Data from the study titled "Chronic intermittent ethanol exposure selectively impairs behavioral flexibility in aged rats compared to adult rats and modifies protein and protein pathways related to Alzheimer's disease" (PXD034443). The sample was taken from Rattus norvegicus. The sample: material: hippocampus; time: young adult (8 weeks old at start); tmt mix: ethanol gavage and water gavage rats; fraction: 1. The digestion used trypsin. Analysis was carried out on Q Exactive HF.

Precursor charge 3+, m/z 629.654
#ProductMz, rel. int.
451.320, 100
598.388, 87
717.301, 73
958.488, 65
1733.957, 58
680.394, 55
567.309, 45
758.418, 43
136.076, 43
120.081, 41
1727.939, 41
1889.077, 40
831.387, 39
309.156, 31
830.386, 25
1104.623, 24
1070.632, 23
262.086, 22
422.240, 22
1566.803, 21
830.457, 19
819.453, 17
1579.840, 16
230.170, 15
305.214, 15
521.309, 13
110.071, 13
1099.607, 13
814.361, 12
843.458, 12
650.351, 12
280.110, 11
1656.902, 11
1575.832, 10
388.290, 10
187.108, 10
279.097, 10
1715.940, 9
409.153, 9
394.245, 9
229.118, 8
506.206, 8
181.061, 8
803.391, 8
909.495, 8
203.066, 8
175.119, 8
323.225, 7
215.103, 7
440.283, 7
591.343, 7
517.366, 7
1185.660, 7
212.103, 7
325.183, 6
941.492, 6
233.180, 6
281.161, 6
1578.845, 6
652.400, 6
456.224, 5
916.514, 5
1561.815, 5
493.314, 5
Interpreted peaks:
* 451.320 = y1
* 598.388 = y2
* 758.418 = y3
* 262.086 = b2
* 409.153 = b3
* 506.206 = b4
* 717.301 = b6
* 830.386 = b7
* 309.156 = internal PPN
* 422.240 = internal PPNL
* 456.224 = internal FPPN
* 521.309 = internal PPNLV
* 650.351 = internal PPNLVE
* 120.081 = imm(F)
* 305.214 = intact tag
Peptide: NM(ox)FPPNLVEAC(cam)FK(tmtpro)
Estimated probability: 99%
Molecular formula: C79[13C]7H132N18[15N]2O23S2 | Calculated monoisotopic mass: 1885.9391 Da | Bond coverage: 8 of 12 | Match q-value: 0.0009